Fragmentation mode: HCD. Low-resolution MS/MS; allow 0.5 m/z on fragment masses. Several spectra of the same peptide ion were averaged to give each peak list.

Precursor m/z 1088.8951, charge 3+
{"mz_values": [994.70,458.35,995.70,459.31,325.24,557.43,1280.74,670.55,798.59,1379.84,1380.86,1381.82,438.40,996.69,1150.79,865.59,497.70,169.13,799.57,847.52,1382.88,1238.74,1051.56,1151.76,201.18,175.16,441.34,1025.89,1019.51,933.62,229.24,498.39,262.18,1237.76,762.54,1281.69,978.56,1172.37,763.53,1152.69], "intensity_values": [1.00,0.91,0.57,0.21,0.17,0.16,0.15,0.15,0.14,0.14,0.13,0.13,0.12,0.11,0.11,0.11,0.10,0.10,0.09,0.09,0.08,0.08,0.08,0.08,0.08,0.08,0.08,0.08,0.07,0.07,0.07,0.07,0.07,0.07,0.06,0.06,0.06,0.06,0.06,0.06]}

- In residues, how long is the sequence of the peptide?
  33 residues.

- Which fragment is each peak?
  y1 = 175.16, a2 = 201.18, b2 = 229.24, y2 = 262.18, y4-NH3 = 441.34, y4 = 458.35, y4+i = 459.31, y5 = 557.43, y6 = 670.55, y7 = 798.59, y7+i = 799.57, b8-H2O or y17-H2O^2 = 847.52, b8 = 865.59, b19-H2O^2 = 933.62, y9 = 994.70, y9+i = 995.70, b10 = 1051.56, y11 = 1150.79, y11+i = 1151.76, b11 = 1152.69, y24^2 = 1172.37, y12 = 1237.76, b13 = 1280.74, b13+i = 1281.69, b14 = 1379.84, b14+i = 1380.86

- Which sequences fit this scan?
  DIVSVHTIGETGAVSSDNTGSSGVPVQLVPVSR, firm

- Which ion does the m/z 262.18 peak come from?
  Ion: y2. m/z: 262.18. Corresponds to the last 2 residues (SR), charge 1+.

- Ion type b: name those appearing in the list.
  b2, b8, b10, b11, b13 and b14.

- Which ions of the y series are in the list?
  y1, y2, y4, y5, y6, y7, y9, y11, y12 and y24.